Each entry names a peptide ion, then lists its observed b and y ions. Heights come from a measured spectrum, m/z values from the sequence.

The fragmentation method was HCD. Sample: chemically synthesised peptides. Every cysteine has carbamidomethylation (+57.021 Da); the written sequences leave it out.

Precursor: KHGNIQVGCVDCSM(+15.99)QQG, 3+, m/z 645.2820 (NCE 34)
204.098/60% = y(2)
266.161/37% = b(2)
275.658/17% = b(5)++
323.183/10% = b(3)
332.156/13% = y(3)
339.688/100% = b(6)++
389.222/52% = b(7)++
417.733/27% = b(8)++
437.226/17% = b(4)
479.192/7% = y(4)
497.748/82% = b(9)++
547.282/42% = b(10)++
550.310/52% = b(5)
604.796/70% = b(11)++
678.368/97% = b(6)
684.811/27% = b(12)++
728.327/27% = b(13)++
777.437/58% = b(7)
801.845/20% = b(14)++
834.458/27% = b(8)
865.874/5% = b(15)++
994.489/27% = b(9)
1093.557/13% = b(10)
1208.584/10% = b(11)

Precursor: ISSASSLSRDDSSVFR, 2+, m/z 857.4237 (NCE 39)
175.119/97% = y(1)
201.123/26% = b(2)
288.155/11% = b(3)
322.187/21% = y(2)
421.256/7% = y(3)
508.288/9% = y(4)
534.757/6% = y(9)++
591.299/5% = y(10)++
595.320/100% = y(5)
634.815/5% = y(11)++
710.347/47% = y(6)
713.850/6% = y(13)++
757.366/6% = y(14)++
800.882/7% = y(15)++
825.374/30% = y(7)
1004.501/15% = b(10)
1119.528/55% = b(11)
1293.592/17% = b(13)
1392.660/11% = b(14)
1539.729/7% = b(15)

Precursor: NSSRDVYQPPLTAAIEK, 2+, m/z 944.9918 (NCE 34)
147.113/13% = y(1)
202.082/3% = b(2)
276.155/14% = y(2)
389.239/9% = y(3)
445.215/4% = b(4)
460.277/9% = y(4)
475.720/5% = b(8)++
524.246/12% = b(9)++
531.314/7% = y(5)
560.242/5% = b(5)
572.773/9% = b(10)++
629.315/3% = b(11)++
632.361/5% = y(6)
659.311/3% = b(6)
679.839/3% = b(12)++
715.357/4% = b(13)++
822.374/11% = b(7)
842.498/6% = y(8)
939.551/21% = y(9)
950.433/100% = b(8)
1257.622/7% = b(11)
1358.670/3% = b(12)
1429.707/6% = b(13)
1500.744/11% = b(14)
1613.828/4% = b(15)

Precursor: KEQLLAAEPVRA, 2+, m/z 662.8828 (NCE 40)
246.156/9% = y(2)
258.145/16% = b(2)
386.203/16% = b(3)
442.277/88% = y(4)
499.287/11% = b(4)
571.320/25% = y(5)
612.372/3% = b(5)
642.357/63% = y(6)
713.394/100% = y(7)
826.478/88% = y(8)
939.562/49% = y(9)
1067.621/35% = y(10)
1196.663/29% = y(11)

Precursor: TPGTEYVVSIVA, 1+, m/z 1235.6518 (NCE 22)
486.219/4% = b(5)
649.283/8% = b(6)
748.351/43% = b(7)
847.420/74% = b(8)
934.452/23% = b(9)
1047.536/69% = b(10)
1146.604/100% = b(11)

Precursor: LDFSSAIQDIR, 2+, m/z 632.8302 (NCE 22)
175.119/15% = y(1)
229.118/51% = b(2)
288.203/14% = y(2)
376.187/35% = b(3)
401.725/3% = y(7)++
403.230/28% = y(3)
463.219/26% = b(4)
518.775/100% = y(9)++
531.289/80% = y(4)
550.251/10% = b(5)
576.288/9% = y(10)++
621.288/36% = b(6)
644.373/89% = y(5)
715.410/63% = y(6)
734.372/22% = b(7)
802.442/87% = y(7)
862.430/8% = b(8)
889.474/82% = y(8)
977.457/5% = b(9)
1036.542/41% = y(9)
1090.542/4% = b(10)
1151.569/16% = y(10)

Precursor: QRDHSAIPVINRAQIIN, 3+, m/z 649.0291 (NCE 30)
133.061/29% = y(1)
246.145/11% = y(2)
312.646/26% = b(5)++
348.165/100% = b(6)++
404.707/58% = b(7)++
453.233/21% = b(8)++
502.767/8% = b(9)++
537.253/5% = b(4)
569.341/11% = y(10)++
694.381/5% = b(12)++
695.322/42% = b(6)
729.900/5% = b(13)++
793.929/45% = b(14)++
808.406/89% = b(7)
828.469/18% = y(7)
850.471/66% = b(15)++
907.013/18% = b(16)++
941.553/18% = y(8)
1040.621/5% = y(9)
1137.674/66% = y(10)

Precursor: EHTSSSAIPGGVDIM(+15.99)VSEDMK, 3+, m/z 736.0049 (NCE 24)
147.113/2% = y(1)
267.109/1% = b(2)
278.153/5% = y(2)
393.180/1% = y(3)
484.725/2% = y(8)++
512.738/1% = b(11)++
522.223/2% = y(4)
542.221/1% = b(5)
609.255/6% = y(5)
619.786/2% = b(13)++
620.283/1% = y(11)++
676.328/1% = b(14)++
697.321/100% = y(13)++
700.290/25% = b(7)
708.323/5% = y(6)
749.846/1% = b(15)++
753.863/2% = y(14)++
813.374/49% = b(8)
855.359/8% = y(7)
968.443/5% = y(8)
1024.469/2% = b(11)
1083.470/10% = y(9)
1238.565/2% = b(13)
1239.560/3% = y(11)
1296.581/4% = y(12)
1393.634/11% = y(13)

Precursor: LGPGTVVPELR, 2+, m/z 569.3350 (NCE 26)
171.113/2% = b(2)
175.119/1% = y(1)
288.203/6% = y(2)
325.187/3% = b(4)
426.235/3% = b(5)
484.282/100% = y(9)++
512.793/22% = y(10)++
514.298/32% = y(4)
525.303/4% = b(6)
613.367/25% = y(5)
624.372/4% = b(7)
712.435/19% = y(6)
813.483/9% = y(7)
870.504/9% = y(8)
967.557/2% = y(9)
1024.579/2% = y(10)

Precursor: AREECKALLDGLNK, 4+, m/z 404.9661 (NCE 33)
147.113/30% = y(1)
187.624/4% = y(3)++
216.134/4% = y(4)++
228.146/7% = b(2)
261.156/100% = y(2)
273.648/3% = y(5)++
357.188/9% = b(3)
374.240/15% = y(3)
387.682/13% = b(6)++
423.200/91% = b(7)++
431.261/66% = y(4)
479.742/81% = b(8)++
486.231/31% = b(4)
536.284/6% = b(9)++
546.288/51% = y(5)
593.798/1% = b(10)++
646.261/34% = b(5)
659.372/1% = y(6)
774.356/28% = b(6)
845.393/10% = b(7)
958.477/1% = b(8)